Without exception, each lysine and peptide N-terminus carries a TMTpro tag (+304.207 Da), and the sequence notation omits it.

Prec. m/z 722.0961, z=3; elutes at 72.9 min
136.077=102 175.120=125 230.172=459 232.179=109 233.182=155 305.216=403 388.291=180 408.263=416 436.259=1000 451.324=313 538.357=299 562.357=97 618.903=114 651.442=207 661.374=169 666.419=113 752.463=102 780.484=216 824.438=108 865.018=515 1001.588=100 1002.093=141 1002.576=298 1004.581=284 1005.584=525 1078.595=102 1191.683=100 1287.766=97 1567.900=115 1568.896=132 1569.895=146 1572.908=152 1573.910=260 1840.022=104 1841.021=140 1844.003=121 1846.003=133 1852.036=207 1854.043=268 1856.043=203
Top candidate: MPQYQKELSK, 0.99
Formula: C79[13C]21H165N17[15N]6O26S
Monoisotopic mass: 2163.2543 Da
Mass error: +5.6 ppm
Matched intensity: 45%
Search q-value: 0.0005
Source protein: Syntaxin-binding protein 1 (Stxbp1, O08599)
Peak annotations:
| m/z | ion |
|---|---|
| 451.324 | y1 |
| 538.357 | y2 |
| 651.442 | y3 |
| 780.484 | y4 |
| 752.463 | y7²⁺ |
| 865.018 | y9²⁺ |
| 436.259 | b1 |
| 661.374 | b3 |
| 824.438 | b4 |
| 408.263 | a1 |
| 1078.595 | internal PQYQKE |
| 136.077 | imm. Y |
| 305.216 | tag ion |

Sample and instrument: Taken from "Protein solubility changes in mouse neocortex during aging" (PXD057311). The material is from Mus musculus. Experimental condition: run type: fraction series; material: neocortex; fraction: basic pH fraction 20. The protein sample was treated with trypsin for digestion. Spectra were recorded on Orbitrap Exploris 480 using HCD fragmentation.